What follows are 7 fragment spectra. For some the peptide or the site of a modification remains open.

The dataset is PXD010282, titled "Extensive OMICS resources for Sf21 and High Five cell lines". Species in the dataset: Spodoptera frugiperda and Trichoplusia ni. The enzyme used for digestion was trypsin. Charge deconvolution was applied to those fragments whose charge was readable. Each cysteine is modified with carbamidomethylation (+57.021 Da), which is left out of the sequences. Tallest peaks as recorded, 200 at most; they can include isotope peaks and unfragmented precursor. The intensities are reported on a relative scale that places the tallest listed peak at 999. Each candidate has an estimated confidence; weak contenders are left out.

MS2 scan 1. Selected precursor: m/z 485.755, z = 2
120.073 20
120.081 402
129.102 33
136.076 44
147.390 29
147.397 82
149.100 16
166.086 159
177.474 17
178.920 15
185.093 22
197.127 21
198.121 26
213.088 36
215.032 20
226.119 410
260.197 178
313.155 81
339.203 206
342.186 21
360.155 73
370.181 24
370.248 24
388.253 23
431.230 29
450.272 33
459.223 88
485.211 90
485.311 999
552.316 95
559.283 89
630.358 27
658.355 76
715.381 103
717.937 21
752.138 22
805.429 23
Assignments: 120.08 = F immonium; 166.09 = y1; 313.16 = y2; 360.16 = PDF internal; 459.22 = PDFV internal; 559.28 = b5; 630.36 = a6; 658.36 = b6; 805.43 = b7
Top hit: KAPDFVFF (confidence 0.50) / something unlisted (confidence 0.50)

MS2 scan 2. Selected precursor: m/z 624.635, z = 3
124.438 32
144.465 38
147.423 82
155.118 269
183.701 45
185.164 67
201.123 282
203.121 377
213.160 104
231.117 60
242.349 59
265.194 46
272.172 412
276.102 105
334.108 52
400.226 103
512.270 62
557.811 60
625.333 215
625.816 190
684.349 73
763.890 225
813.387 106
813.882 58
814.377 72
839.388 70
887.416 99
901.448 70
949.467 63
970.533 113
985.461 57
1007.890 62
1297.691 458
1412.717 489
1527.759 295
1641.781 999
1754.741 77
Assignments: 185.16 = VL-CO internal; 203.12 = a2; 213.16 = VL internal; 231.12 = b2; 272.17 = y2; 400.23 = y6++; 763.89 = y13++; 1297.69 = y11; 1412.72 = y12; 1641.78 = y14
Top hit: VMDNN(deam)GNVLDIREEPR (confidence 0.75) / VMDN(deam)NGNVLDIREEPR (confidence 0.05) / something unlisted (confidence 0.20)

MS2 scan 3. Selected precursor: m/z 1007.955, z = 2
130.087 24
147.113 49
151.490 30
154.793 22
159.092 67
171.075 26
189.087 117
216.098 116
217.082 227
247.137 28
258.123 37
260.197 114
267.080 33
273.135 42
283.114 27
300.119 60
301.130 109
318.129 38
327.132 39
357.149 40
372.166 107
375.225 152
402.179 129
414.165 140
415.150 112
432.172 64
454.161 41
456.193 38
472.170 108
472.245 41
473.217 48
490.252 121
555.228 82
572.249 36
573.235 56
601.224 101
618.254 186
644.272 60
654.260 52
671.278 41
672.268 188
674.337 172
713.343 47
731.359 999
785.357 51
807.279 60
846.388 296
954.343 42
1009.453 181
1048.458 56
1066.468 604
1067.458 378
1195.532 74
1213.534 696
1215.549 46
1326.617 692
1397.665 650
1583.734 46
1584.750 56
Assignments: 130.09 = y1-NH3; 147.11 = y1; 159.09 = W immonium; 189.09 = a2; 216.10 = TN internal; 217.08 = b2; 258.12 = WA internal; 260.20 = y2; 273.14 = NW-CO internal; 300.12 = b3-H2O; 301.13 = NW internal; 318.13 = b3; 372.17 = NWA internal; 375.23 = y3; 402.18 = TNW internal; 414.17 = b4-H2O; 415.15 = b4-NH3; 432.17 = b4; 472.25 = y4-H2O; 473.22 = TNWA internal; 490.25 = y4; 601.22 = b5-NH3; 618.25 = b5; 671.28 = b6-H2O; 672.27 = b6-NH3; 674.34 = y6; 713.34 = y7-H2O; 731.36 = y7; 785.36 = b7-NH3; 846.39 = y8; 1048.46 = y10-H2O; 1066.47 = y10; 1195.53 = y11-H2O; 1213.53 = y11; 1326.62 = y12; 1397.67 = y13; 1583.73 = y14; 1584.75 = y14 iso1
Top hit: SETNWALFGYDGPSN(deam)DLK (confidence 0.99)

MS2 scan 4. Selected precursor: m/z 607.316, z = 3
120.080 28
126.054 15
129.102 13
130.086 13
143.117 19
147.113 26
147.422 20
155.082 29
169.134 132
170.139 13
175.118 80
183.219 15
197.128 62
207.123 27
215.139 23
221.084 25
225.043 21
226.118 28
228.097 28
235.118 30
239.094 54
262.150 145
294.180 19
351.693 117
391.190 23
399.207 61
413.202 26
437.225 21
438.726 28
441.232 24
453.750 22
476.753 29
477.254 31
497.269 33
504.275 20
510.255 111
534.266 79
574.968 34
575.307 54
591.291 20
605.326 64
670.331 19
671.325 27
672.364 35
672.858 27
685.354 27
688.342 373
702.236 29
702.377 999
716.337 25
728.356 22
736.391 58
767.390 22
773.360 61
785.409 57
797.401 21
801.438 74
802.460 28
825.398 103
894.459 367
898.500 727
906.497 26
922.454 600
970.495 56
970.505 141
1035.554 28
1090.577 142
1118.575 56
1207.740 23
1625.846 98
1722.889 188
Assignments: 155.08 = PG internal; 169.13 = PV-CO internal; 175.12 = y1; 197.13 = PV internal; 207.12 = PH-CO internal; 215.14 = TI internal; 226.12 = PQ internal; 235.12 = PH internal; 262.15 = y2; 294.18 = PVP internal; 351.69 = y6++; 391.19 = y3; 441.23 = y8-NH3++; 477.25 = b5; 504.28 = y4; 510.26 = b11++; 534.27 = b6; 574.97 = y17+++; 575.31 = y17+++ iso1; 605.33 = y5; 670.33 = b8-H2O; 671.33 = b8-NH3; 672.36 = y13++; 685.35 = y6-NH3; 688.34 = b8; 702.38 = y6; 736.39 = y14++; 767.39 = b9-H2O; 785.41 = b9; 801.44 = y7; 894.46 = a10; 898.50 = y8; 922.45 = b10; 1035.55 = y9; 1090.58 = a12; 1118.58 = b12; 1625.85 = y16; 1722.89 = y17
Top hit: PPGPQGPGPHPVPTIESR (confidence 0.90)

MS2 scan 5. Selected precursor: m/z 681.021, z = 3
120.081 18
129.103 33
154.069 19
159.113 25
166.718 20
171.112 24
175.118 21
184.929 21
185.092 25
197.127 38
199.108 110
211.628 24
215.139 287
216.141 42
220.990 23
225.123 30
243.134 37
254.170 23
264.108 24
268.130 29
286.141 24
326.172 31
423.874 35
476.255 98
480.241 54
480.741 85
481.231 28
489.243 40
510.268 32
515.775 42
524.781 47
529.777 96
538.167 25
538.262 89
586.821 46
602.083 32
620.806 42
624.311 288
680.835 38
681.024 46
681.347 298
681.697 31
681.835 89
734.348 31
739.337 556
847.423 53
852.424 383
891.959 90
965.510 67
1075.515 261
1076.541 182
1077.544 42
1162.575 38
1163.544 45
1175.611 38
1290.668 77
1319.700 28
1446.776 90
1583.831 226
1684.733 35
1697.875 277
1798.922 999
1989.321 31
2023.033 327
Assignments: 120.08 = F immonium; 175.12 = y1; 215.14 = a2; 216.14 = a2 iso1; 225.12 = b2-H2O; 243.13 = b2; 326.17 = b3-H2O; 480.24 = b8-H2O++; 489.24 = b8++; 510.27 = y4; 529.78 = b9-H2O++; 624.31 = y5; 681.02 = prec+++; 739.34 = y6; 852.42 = y7; 965.51 = y8; 1076.54 = b9; 1077.54 = b9 iso1; 1175.61 = y10-H2O; 1290.67 = y11; 1446.78 = y12; 1583.83 = y13; 1697.88 = y14; 1798.92 = y15
Top hit: EITNHRPEVILN(deam)NFSTR (confidence 0.98)

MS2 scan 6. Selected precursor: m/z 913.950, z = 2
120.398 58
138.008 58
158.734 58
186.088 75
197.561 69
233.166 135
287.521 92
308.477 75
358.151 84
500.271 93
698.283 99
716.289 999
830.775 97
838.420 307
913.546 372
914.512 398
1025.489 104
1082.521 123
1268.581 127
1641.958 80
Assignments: 186.09 = QG internal; 233.17 = a2; 358.15 = y3; 698.28 = y6-H2O; 716.29 = y6; 1025.49 = y9; 1082.52 = y10; 1268.58 = y12
Top hit: FIQGLGEGPIVPCTHAM (confidence 0.90)

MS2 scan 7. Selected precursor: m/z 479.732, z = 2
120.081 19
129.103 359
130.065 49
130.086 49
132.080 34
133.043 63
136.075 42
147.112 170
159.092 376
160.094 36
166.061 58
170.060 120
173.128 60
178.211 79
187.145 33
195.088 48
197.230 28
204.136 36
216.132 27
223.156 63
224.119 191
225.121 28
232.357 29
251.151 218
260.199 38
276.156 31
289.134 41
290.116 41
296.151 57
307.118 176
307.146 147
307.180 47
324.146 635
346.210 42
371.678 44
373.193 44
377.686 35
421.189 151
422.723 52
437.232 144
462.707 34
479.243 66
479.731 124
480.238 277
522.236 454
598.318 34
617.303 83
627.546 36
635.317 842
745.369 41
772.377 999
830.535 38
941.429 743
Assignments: 129.10 = y1-H2O; 130.09 = y1-NH3; 133.04 = C(cam) immonium; 147.11 = y1; 159.09 = W immonium; 160.09 = W immonium iso1; 223.16 = HL-CO internal; 251.15 = HL internal; 289.13 = y2-H2O; 290.12 = y2-NH3; 296.15 = a2; 307.15 = y2; 324.15 = b2; 377.69 = y6-H2O++; 421.19 = y3; 437.23 = b3; 479.73 = prec++; 522.24 = y4; 617.30 = y5-H2O; 635.32 = y5; 772.38 = y6
Top hit: WHLTNCK (confidence 0.99)